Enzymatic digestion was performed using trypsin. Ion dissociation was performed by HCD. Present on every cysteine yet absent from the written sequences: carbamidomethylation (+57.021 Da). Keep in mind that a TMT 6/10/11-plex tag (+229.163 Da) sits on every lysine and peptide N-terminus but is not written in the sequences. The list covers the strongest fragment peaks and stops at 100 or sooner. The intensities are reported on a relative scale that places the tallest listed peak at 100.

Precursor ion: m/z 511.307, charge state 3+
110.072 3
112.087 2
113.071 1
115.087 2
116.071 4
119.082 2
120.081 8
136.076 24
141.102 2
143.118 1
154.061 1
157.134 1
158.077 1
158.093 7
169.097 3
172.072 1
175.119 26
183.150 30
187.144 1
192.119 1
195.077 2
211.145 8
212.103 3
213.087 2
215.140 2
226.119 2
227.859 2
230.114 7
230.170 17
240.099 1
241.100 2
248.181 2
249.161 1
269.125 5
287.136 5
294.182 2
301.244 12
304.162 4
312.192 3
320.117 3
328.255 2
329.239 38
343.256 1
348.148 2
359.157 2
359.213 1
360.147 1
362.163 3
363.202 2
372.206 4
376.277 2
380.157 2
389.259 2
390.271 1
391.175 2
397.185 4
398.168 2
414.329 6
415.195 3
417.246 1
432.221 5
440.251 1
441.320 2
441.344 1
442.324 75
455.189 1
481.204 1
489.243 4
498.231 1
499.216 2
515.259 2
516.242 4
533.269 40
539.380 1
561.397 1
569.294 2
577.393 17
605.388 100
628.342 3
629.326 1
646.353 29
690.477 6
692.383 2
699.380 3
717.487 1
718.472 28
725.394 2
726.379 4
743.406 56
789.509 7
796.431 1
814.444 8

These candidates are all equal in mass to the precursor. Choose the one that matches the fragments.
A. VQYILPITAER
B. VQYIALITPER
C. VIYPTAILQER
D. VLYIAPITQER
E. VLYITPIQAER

Final answer: D, VLYIAPITQER. Totals of matched b and y ions: 3 for A, 3 for B, 6 for C, 13 for D and 7 for E.

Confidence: 99%
What each peak is: 112.087 [imm R-NH3], 136.076 [imm Y], 141.102 [internal AP-CO], 158.093 [y(1)-NH3+], 169.097 [internal AP], 175.119 [y(1)+], 183.150 [internal PI-CO], 187.144 [internal IT-CO], 211.145 [internal PI], 212.103 [internal TQ-H2O], 215.140 [internal IT], 230.114 [internal TQ], 230.170 [tag ion], 287.136 [y(2)-NH3+], 294.182 [internal PIT-H2O], 301.244 [a(1)+], 304.162 [y(2)+], 312.192 [internal PIT], 329.239 [b(1)+], 359.157 [internal TQE], 363.202 [y(6)-H2O++], 372.206 [y(6)++], 414.329 [a(2)+], 415.195 [y(3)-NH3+], 432.221 [y(3)+], 440.251 [internal PITQ], 442.324 [b(2)+], 515.259 [y(4)-H2O+], 516.242 [y(4)-NH3+], 533.269 [y(4)+], 569.294 [internal PITQE], 577.393 [a(3)+], 605.388 [b(3)+], 628.342 [y(5)-H2O+], 629.326 [y(5)-NH3+], 646.353 [y(5)+], 690.477 [a(4)+], 718.472 [b(4)+], 725.394 [y(6)-H2O+], 726.379 [y(6)-NH3+], 743.406 [y(6)+], 789.509 [b(5)+], 796.431 [y(7)-H2O+], 814.444 [y(7)+]